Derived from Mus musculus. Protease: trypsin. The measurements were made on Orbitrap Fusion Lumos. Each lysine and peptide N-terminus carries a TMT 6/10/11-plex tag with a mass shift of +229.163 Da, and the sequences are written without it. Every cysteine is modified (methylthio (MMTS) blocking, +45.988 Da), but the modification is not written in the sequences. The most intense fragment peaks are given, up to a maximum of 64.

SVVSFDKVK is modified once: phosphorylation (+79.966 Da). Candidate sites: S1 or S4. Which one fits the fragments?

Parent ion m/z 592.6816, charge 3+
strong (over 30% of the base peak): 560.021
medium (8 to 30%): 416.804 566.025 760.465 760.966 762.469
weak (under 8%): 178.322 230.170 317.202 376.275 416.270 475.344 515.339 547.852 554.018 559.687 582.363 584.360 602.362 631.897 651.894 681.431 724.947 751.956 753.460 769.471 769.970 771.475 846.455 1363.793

b1 at 317.202, b2 at 416.270 and b3 at 515.339 can be matched with the modification on S4, but not with it on S1. site: S4 | peptide: SVVS(+79.97)FDKVK.

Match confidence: almost certain
Assigned peaks:
- 376.28: y1
- 475.34: y2
- 416.80: y3 2+
- 547.85: y5 2+
- 317.20: b1
- 416.27: b2
- 515.34: b3
- 582.36: y6-H3PO4 2+
- 631.90: y7-H3PO4 2+
- 681.43: y8-H3PO4 2+
- 584.36: b4-H3PO4
- 846.46: b6-H3PO4
- 602.36: b7-H3PO4 2+
- 651.89: b8-H3PO4 2+
- 560.02: precursor-H3PO4 3+
- 230.17: tag ion